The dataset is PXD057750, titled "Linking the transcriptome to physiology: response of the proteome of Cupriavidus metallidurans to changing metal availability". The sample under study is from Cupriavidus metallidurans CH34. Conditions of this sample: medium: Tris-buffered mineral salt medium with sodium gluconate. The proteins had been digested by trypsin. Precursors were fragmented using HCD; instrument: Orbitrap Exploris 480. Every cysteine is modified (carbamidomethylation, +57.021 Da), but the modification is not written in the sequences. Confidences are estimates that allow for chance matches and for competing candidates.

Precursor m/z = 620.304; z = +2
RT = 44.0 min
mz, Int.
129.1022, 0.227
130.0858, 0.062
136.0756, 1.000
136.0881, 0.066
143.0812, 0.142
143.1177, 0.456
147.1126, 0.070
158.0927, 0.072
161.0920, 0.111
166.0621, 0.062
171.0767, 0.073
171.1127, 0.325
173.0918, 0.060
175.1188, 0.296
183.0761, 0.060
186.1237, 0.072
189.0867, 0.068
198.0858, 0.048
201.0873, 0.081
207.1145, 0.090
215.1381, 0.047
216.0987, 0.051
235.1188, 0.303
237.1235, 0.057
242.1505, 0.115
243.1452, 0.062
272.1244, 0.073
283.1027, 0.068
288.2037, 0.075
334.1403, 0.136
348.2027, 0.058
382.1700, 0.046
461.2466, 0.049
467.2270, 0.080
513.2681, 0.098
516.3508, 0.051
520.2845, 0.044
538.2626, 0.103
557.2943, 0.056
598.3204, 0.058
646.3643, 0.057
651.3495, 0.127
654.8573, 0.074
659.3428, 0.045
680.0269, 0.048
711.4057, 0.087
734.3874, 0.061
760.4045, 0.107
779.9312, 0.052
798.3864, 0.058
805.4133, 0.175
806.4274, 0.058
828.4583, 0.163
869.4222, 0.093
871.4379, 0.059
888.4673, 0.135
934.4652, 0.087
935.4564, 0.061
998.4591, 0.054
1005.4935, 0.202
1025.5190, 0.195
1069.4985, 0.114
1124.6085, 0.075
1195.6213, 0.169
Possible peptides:
- AVAEAM[+15.9949]LAYER	confident, 99%
Modified residues: oxidation on M6
Formula: C53H86N14O18S
Matched intensity: 42%
Bonds covered: 8 of 10
Source protein: Uncharacterized protein (Rmet_5752, Q1LB65)
Location: 104-114
Species: Cupriavidus metallidurans
Neutral mass: 1238.593 Da
Stretches of unproven order: A1-V2, Y9-E10
Explained peaks:
* 175.1188 = y1
* 467.2270 = y3
* 538.2626 = y4
* 651.3495 = y5
* 798.3864 = y6
* 869.4222 = y7
* 998.4591 = y8
* 1069.4985 = y9
* 171.1127 = b2
* 242.1505 = b3
* 158.0927 = y1-NH3
* 734.3874 = y6-CH4SO
* 934.4652 = y8-CH4SO
* 143.1177 = a2
* 272.1244 = internal AEA
* 136.0756 = imm Y